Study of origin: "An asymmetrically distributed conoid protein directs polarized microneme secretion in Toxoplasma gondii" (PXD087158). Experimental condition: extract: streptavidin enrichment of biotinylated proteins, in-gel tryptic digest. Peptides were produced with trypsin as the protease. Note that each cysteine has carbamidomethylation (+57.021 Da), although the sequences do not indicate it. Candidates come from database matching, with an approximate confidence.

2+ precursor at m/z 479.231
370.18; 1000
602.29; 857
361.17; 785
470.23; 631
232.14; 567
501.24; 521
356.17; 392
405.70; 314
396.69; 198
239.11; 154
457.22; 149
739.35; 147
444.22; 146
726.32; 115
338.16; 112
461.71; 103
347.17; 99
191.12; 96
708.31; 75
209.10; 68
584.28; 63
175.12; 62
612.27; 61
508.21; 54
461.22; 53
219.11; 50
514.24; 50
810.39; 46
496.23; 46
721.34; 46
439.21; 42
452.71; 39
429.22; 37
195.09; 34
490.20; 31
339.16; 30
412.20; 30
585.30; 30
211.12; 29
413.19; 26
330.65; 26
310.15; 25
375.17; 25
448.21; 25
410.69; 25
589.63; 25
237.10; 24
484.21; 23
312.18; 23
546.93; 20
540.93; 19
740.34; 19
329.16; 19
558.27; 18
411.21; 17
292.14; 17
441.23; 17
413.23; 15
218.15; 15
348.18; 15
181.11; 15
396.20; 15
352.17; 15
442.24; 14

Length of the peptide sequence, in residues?
It has 9 residues.

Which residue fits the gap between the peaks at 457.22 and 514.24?
Observed difference: 57.02. Matching residue: glycine (G). Residue mass: 57.02.

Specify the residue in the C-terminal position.
The residue is arginine (R).

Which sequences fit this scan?
FAHTGPN[Deamidated]GR
Confidence: high, 99%

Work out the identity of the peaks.
175.12 (y_1); 181.11 (int. AH-28); 191.12 (a_2); 209.10 (int. AH); 211.12 (int. HT-28); 219.11 (b_2); 232.14 (y_2); 239.11 (int. HT); 292.14 (int. AHT-18); 310.15 (int. AHT); 329.16 (y_3-18); 338.16 (b_3-18); 347.17 (y_3); 356.17 (b_3); 361.17 (y_7-18^2); 370.18 (y_7^2); 396.69 (y_8-18^2); 405.70 (y_8^2); 429.22 (a_4); 439.21 (b_4-18); 444.22 (y_4); 457.22 (b_4); 470.23 (precursor-18^2); 484.21 (y_5-17); 496.23 (b_5-18); 501.24 (y_5); 514.24 (b_5); 584.28 (y_6-18); 602.29 (y_6); 708.31 (b_7-18); 721.34 (y_7-18); 726.32 (b_7); 739.35 (y_7); 810.39 (y_8)

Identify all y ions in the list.
y1, y2, y3, y4, y5, y6, y7 and y8.

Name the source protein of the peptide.
non-specific serine/threonine protein kinase (TGME49_253440, S8FAN7), residues 430 to 438.

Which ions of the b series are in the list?
b2, b3, b4, b5 and b7.